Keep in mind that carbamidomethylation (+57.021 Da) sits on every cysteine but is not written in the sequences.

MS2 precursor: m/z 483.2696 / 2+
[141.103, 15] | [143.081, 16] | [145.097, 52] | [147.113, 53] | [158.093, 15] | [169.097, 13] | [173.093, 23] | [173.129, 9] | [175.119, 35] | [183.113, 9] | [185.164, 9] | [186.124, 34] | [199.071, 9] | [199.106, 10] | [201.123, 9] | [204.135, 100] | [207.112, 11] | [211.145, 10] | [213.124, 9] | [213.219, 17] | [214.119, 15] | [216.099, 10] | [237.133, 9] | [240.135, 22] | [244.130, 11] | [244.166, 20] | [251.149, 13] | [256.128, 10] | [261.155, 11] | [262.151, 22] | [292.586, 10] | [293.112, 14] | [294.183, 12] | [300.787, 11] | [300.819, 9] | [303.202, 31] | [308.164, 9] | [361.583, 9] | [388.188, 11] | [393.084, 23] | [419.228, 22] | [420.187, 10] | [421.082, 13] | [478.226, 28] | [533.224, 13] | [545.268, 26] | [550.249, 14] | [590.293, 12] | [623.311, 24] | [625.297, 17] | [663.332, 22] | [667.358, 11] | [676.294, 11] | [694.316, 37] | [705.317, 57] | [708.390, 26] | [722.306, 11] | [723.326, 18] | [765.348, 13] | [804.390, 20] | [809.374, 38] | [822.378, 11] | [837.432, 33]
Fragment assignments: 147.113 [y1], 204.135 [y2], 303.202 [y3], 708.390 [y6], 837.432 [y7], 550.249 [b4], 663.332 [b5], 186.124 [y2-H2O], 240.135 [b2-H2O], 533.224 [b4-NH3]
Possible peptides:
  KEEYIVGK: 99%
Modifications: none
Molecular formula: C44H72N10O14
Cleavages seen: 6 of 7
Protein match: A-kinase anchor protein 1, mitochondrial (Akap1, O88884)
Species: Rattus norvegicus

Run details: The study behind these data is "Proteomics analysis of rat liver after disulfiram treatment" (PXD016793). Origin (species): Rattus norvegicus. The sample: strain: Sprague-Dawley; material: liver; treatment: none (standard diet alone); dose: 0 mg/kg body weight; medium: standard diet; time: 12 weeks. The proteins were cleaved with trypsin. MS instrument: Q Exactive | fragmentation: HCD.